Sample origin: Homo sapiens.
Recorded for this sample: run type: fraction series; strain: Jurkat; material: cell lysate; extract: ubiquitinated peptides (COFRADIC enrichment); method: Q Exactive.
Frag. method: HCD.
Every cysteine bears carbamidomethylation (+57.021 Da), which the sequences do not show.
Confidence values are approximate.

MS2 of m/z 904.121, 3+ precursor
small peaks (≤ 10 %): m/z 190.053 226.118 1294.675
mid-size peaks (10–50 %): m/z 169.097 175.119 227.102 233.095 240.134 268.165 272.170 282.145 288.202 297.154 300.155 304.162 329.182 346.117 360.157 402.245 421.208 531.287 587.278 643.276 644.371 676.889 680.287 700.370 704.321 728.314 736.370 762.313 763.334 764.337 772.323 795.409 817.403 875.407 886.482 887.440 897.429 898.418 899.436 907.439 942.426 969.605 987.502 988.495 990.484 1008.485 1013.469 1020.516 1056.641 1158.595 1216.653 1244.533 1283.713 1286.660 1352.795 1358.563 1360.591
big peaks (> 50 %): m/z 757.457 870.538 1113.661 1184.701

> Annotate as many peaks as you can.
{"internal PA": 169.097, "y1": 175.119, "internal PE": 227.102, "internal PAA": 240.134, "y2": 288.202, "internal PAAG": 297.154, "internal EKA": 329.182, "internal CAN": 346.117, "y3": 402.245, "y4": 531.287, "y5": 644.371, "y13^2+": 676.889, "b13^2+": 728.314, "y6": 757.457, "y7": 870.538, "b8": 942.426, "y8": 969.605, "b9": 1013.469, "y9": 1056.641, "y10": 1113.661, "y11": 1184.701, "b11": 1244.533, "y13": 1352.795}

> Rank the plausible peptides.
[Carbamyl]-CVGPEVEKACANPAAGSVILLENLR
Probability: 90%
Alternative assignments: n/a

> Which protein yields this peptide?
Phosphoglycerate kinase 1 (PGK1, P00558), residues 99 to 123.

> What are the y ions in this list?
y1, y2, y3, y4, y5, y6, y7, y8, y9, y10, y11 and y13.

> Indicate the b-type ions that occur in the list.
b8, b9, b11 and b13.